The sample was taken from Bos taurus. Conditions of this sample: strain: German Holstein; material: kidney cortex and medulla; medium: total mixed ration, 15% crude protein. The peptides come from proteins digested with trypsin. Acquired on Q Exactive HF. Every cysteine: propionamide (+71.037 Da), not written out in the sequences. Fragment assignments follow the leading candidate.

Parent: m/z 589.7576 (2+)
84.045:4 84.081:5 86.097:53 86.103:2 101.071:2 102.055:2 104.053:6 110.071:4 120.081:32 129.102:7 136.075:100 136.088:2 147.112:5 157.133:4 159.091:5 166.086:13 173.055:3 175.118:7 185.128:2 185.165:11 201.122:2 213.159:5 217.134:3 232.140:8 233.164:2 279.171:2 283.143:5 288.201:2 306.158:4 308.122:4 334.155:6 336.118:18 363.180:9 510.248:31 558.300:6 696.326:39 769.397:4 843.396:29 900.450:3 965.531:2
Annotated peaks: 104.053 -> imm(M), 120.081 -> imm(F), 136.075 -> imm(Y), 159.091 -> imm(W), 173.055 -> b2, 175.118 -> y1, 232.140 -> y2, 306.158 -> internal FW-CO, 308.122 -> a3, 334.155 -> internal FW, 336.118 -> b3, 363.180 -> y3, 510.248 -> y4, 696.326 -> y5, 843.396 -> y6
Candidate: DGYFWFMGR
Posterior probability: 99%
Elemental formula: C57H71N13O13S
Calculated mass: 1177.5015 Da
Mass error: -0.7 ppm
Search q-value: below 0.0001
Protein: medium-chain acyl-CoA ligase (ACSM5, E1BHV3)
Location: 462-470
Taxon: Bos taurus
Residues the ladder does not order: D1-G2